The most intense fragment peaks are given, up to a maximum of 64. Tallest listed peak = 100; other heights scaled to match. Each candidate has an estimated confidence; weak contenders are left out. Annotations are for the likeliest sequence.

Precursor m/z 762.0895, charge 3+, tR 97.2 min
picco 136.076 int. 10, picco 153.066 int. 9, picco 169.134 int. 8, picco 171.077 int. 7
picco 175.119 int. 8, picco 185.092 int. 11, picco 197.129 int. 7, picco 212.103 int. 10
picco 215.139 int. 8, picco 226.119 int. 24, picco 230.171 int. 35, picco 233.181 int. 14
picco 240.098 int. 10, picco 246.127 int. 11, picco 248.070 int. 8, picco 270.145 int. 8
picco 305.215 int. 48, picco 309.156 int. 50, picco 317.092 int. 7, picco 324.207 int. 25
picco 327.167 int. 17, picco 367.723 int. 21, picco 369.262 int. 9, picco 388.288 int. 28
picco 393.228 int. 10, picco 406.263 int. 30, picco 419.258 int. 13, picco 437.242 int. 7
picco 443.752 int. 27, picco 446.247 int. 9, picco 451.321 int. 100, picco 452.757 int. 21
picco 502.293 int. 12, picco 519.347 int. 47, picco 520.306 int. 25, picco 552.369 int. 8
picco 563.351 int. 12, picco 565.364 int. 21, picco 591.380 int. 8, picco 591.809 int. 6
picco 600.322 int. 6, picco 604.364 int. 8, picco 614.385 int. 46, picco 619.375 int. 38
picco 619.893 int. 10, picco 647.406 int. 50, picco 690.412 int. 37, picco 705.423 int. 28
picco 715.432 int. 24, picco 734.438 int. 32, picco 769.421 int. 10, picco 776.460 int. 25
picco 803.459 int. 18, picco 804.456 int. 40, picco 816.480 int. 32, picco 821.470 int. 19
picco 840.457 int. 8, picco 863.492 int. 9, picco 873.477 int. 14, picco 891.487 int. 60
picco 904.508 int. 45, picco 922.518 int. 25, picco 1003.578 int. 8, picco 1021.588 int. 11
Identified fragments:
  451.32 y1 +K[+304.2071]
  614.39 y2 +Y
  715.43 y3 +T
  816.48 y4 +T
  406.26 b1 +[+304.2071]-T
  519.35 b2 +I
  647.41 b3 +Q
  734.44 b4 +S
  821.47 b5 +S
  922.52 b6 +T
  1021.59 b7 +V
  803.46 b5-18
  904.51 b6-18
  1003.58 b7-18
  136.08 Imm-Y
  305.22 cleaved tag
Leading candidate: [+304.2071]-TIQSSTVSSC[+57.0215]ITTYK[+304.2071] - 90%
Mods: a TMTpro tag on the N-terminus, carbamidomethylation on C10 and a TMTpro tag on K15
Chemical formula: C86[13C]14H168N20[15N]4O33S
Monoisotopic mass: 2283.2277 Da
Mass error: +8.3 ppm
Protein: Isoform 4 of Disks large-associated protein 1 (Dlgap1, P97836-6)
Measured neutral mass: 2283.247 Da

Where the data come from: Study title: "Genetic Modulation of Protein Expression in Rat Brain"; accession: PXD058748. Source species: Rattus norvegicus. Conditions of this sample: material: whole brain. Protease for the digest: trypsin. Instrument used: Orbitrap Fusion. Fragmentation used: HCD.